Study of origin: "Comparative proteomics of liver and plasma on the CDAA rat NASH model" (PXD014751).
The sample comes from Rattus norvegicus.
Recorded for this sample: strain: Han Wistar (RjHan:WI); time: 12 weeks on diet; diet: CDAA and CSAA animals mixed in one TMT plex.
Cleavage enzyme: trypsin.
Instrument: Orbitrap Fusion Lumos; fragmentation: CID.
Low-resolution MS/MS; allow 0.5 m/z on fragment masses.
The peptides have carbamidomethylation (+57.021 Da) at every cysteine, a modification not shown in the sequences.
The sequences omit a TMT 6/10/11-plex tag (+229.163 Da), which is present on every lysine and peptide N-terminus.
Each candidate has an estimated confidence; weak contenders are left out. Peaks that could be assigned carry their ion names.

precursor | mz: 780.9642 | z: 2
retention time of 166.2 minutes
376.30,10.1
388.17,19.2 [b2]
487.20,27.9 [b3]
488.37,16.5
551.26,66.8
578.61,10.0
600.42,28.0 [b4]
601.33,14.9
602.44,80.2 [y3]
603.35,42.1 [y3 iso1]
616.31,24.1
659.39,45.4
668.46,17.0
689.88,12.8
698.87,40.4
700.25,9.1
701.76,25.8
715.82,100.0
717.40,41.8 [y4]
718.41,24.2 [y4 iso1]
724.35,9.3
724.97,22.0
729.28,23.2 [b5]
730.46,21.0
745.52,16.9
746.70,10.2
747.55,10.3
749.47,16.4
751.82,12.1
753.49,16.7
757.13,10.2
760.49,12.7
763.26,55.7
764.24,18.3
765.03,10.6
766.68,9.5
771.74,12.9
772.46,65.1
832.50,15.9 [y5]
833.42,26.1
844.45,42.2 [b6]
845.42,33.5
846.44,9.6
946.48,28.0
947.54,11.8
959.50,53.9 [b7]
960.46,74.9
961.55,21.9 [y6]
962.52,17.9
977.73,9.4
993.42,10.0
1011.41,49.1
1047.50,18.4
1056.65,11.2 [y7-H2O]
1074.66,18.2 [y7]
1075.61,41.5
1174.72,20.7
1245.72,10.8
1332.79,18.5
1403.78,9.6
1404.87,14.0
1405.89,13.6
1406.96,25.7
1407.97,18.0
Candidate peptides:
* SAVLEDDKLL | 0.99
Theoretical neutral mass: 1559.9176 Da; Bonds covered: 6 of 9; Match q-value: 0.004; Protein: Long-chain-fatty-acid--CoA ligase 1 (Acsl1, P18163); Measured neutral mass: 1559.914 Da; Residues the ladder does not order: S1-A2, K8-L10